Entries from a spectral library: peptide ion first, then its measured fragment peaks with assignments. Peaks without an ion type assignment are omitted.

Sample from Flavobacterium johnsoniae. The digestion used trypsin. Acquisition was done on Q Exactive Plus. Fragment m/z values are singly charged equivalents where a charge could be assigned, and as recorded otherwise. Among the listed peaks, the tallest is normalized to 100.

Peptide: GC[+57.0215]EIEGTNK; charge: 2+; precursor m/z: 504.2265
84.081	10	imm K-NH3
86.097	11	imm L/I
102.055	23	imm E
129.103	37	y1-H2O
147.113	12	y1
190.064	37	a2
218.060	84	b2
244.129	9	y2-NH3
261.156	33	y2
347.103	37	b3
401.212	16	y4-H2O
419.224	65	y4
530.254	20	y5-H2O
548.269	72	y5
661.351	69	y6
772.382	34	y7-H2O
790.393	100	y7
Match probability: 0.99

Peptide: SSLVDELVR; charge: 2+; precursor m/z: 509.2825
147.076	12	a2
157.061	3	b2-H2O
173.128	6	internal SL-CO
175.071	11	b2
175.118	9	y1
185.165	15	internal LV-CO
201.123	5	internal SL
213.160	6	internal LV
257.160	1	y2-NH3
270.144	34	b3-H2O
274.187	4	y2
288.155	12	b3
358.161	2	internal DEL
359.227	1	a4
387.225	2	b4
387.271	5	y3
516.314	23	y4
614.313	1	y5-NH3
631.340	100	y5
730.408	84	y6
843.490	27	y7
Match probability: 0.99

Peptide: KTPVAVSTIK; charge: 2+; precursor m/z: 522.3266
84.081	23	imm K-NH3
86.097	3	imm L/I
101.108	2	a1
129.102	71	y1-H2O
130.086	2	y1-NH3
147.112	5	y1
169.133	7	internal PV-CO
197.128	5	internal PV
212.139	7	b2-H2O
230.149	11	b2
268.165	4	internal PVA
361.244	2	y3
367.234	3	internal PVAV
448.276	7	y4
454.267	3	internal PVAVS
547.345	5	y5
555.312	2	internal PVAVST
618.381	17	y6
717.450	8	y7
796.491	2	y8-H2O
814.501	100	y8
897.536	3	b9
915.550	13	y9
1043.645	5	p
Match probability: 0.99

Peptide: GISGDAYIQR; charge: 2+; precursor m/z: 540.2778
84.045	10	imm Q-NH3
86.097	72	imm L/I
88.040	5	imm D
101.071	10	imm Q
136.075	23	imm Y
143.118	100	a2
171.112	24	b2
175.119	13	y1
201.124	5	internal IS
260.087	9	internal SGD
303.178	4	y2
416.262	8	y3
579.323	19	y4
650.359	36	y5
765.384	6	y6
822.407	26	y7
909.437	73	y8
Match probability: 0.99